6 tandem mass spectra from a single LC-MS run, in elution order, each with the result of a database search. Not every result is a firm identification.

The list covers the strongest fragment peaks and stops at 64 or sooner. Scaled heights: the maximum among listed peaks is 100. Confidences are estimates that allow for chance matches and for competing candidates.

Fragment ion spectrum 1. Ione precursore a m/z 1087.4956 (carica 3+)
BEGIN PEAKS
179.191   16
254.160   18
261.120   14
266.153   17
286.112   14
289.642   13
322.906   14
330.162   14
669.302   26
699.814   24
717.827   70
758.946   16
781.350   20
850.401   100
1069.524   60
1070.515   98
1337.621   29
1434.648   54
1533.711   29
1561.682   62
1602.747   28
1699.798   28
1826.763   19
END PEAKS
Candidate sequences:
1. RPHKEEEEEAYYPPAPPPYSETDSQASR (confidence 60%)
2. something else (confidence 40%)
Precursor neutral mass: 3259.465 Da
What each peak is: 254.160 (b2); 669.302 (y12^2); 699.814 (b11^2); 717.827 (y13^2); 781.350 (b12^2); 850.401 (y16^2); 1337.621 (y12); 1434.648 (y13); 1561.682 (b12); 1602.747 (y15); 1699.798 (y16)

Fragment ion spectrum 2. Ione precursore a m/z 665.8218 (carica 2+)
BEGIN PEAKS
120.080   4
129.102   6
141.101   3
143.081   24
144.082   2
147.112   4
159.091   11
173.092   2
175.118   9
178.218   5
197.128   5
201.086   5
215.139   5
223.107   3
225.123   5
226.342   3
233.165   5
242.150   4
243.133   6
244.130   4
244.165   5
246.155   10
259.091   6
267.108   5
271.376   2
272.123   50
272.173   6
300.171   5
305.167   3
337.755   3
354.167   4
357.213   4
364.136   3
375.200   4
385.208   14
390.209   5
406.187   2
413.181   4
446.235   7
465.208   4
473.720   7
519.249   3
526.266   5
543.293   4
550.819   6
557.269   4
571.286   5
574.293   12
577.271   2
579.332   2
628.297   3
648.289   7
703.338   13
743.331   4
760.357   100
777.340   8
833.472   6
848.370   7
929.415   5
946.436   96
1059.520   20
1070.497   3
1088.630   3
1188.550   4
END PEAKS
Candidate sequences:
1. AAELWGEQAEAR (confidence 99%)
Mods: none; Monoisotopic mass: 1329.6313 Da; Backbone bonds with an ion: 10 of 11; Protein: Golgin subfamily A member 2 (GOLGA2, Q08379); Precursor neutral mass: 1329.629 Da
What each peak is: 143.081 (b2); 144.082 (b2+i); 159.091 (W immonium); 173.092 (int. AE-CO); 175.118 (y1); 201.086 (int. AE); 215.139 (int. EL-CO); 225.123 (int. EL-H2O); 243.133 (int. EL); 244.130 (a3); 246.155 (y2); 272.123 (b3); 272.173 (int. LW-CO); 300.171 (int. LW); 357.213 (a4); 375.200 (y3); 385.208 (b4); 446.235 (y4); 465.208 (y8-NH3^2); 473.720 (y8^2); 543.293 (a5); 557.269 (y5-NH3); 571.286 (b5); 574.293 (y5); 703.338 (y6); 743.331 (y7-NH3); 760.357 (y7); 929.415 (y8-NH3); 946.436 (y8); 1059.520 (y9); 1188.550 (y10)

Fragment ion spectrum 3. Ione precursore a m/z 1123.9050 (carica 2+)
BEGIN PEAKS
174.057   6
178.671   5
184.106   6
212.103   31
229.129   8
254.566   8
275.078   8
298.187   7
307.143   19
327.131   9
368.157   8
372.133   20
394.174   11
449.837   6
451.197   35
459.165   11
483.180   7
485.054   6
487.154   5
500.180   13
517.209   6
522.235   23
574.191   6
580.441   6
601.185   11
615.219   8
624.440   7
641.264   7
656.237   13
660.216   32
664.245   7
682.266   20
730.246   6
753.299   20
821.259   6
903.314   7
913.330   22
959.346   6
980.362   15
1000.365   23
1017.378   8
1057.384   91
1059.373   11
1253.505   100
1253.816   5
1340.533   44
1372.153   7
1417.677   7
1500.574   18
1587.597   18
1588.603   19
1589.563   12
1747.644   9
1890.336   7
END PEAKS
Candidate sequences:
1. (+42.01)-MDPNC(+57.02)SC(+57.02)SPVGSC(+57.02)AC(+57.02)AGSC(+57.02)K (confidence 99%)
Mods: acetylation on the N-terminus, carbamidomethylation on C5, carbamidomethylation on C7, carbamidomethylation on C13, carbamidomethylation on C15 and carbamidomethylation on C19; Monoisotopic mass: 2245.7989 Da; Backbone bonds with an ion: 15 of 19; Protein: Metallothionein-1X (MT1X, P80297); Precursor neutral mass: 2245.795 Da
What each peak is: 174.057 (b1); 184.106 (int. PN-CO); 212.103 (int. PN); 275.078 (int. NC(+57.02)); 307.143 (y2); 327.131 (int. DPN); 372.133 (int. PNC(+57.02)); 394.174 (y3); 451.197 (y4); 459.165 (int. PNC(+57.02)S); 500.180 (b4); 522.235 (y5); 660.216 (b5); 682.266 (y6); 753.299 (y7); 913.330 (y8); 1000.365 (y9); 1057.384 (y10); 1253.505 (y12); 1340.533 (y13); 1500.574 (y14); 1587.597 (y15); 1588.603 (y15+i); 1747.644 (y16)

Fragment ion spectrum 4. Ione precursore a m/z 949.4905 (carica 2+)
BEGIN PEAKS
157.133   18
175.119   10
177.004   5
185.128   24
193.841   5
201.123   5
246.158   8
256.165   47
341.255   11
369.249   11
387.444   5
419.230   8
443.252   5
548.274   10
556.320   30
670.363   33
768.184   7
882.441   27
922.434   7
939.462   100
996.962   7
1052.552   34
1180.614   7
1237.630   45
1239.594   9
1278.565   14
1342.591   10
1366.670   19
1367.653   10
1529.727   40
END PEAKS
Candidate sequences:
1. ALAIYEGQLGPDNPNVAR (confidence 99%)
Mods: none; Monoisotopic mass: 1896.9694 Da; Backbone bonds with an ion: 13 of 17; Protein: Kinesin light chain 4 (KLC4, Q9NSK0); Precursor neutral mass: 1896.966 Da
What each peak is: 157.133 (a2); 175.119 (y1); 185.128 (b2); 246.158 (y2); 256.165 (b3); 341.255 (a4); 369.249 (b4); 556.320 (y5); 670.363 (y6); 882.441 (y8); 922.434 (y9-NH3); 939.462 (y9); 1052.552 (y10); 1180.614 (y11); 1237.630 (y12); 1366.670 (y13); 1529.727 (y14)

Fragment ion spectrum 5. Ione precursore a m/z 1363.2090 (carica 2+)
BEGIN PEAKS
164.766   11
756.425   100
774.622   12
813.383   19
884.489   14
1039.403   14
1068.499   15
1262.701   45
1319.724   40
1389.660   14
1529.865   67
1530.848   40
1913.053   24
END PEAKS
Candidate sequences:
1. SGAVAGGPDTPSAQPLGPPALQPGPGLSTK (confidence 60%)
2. something else (confidence 40%)
Precursor neutral mass: 2724.403 Da
What each peak is: 756.425 (y8); 813.383 (b10); 884.489 (y9); 1068.499 (b13); 1262.701 (y13); 1319.724 (y14); 1389.660 (b16-NH3); 1529.865 (y16); 1913.053 (y20)

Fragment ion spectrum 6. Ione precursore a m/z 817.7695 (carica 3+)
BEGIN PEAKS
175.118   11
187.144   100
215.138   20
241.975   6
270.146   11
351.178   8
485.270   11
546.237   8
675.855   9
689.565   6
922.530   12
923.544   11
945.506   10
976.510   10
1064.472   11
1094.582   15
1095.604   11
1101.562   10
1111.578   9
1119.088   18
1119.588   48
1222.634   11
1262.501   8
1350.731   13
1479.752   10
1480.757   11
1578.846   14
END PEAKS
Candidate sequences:
1. TISSLEEIVEKQGDTIEYLKR (confidence 90%)
Mods: none; Monoisotopic mass: 2450.2904 Da; Backbone bonds with an ion: 8 of 20; Protein: Transmembrane protein 192 (TMEM192, Q8IY95); Precursor neutral mass: 2450.287 Da
What each peak is: 175.118 (y1); 187.144 (a2); 215.138 (b2); 485.270 (int. VEKQ); 922.530 (y7); 1094.582 (y9); 1101.562 (b10); 1119.088 (y19^2); 1222.634 (y10); 1350.731 (y11); 1479.752 (y12); 1480.757 (y12+i); 1578.846 (y13)

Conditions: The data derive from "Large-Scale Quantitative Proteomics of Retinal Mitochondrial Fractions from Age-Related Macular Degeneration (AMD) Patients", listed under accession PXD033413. Biological source: Homo sapiens. Sample details: material: retinal pigment epithelium, organelle-enriched fraction; clinical group: no AMD (Minnesota Grading System stage 1). Enzyme used for proteolysis: trypsin. Data were collected on Orbitrap Fusion Lumos.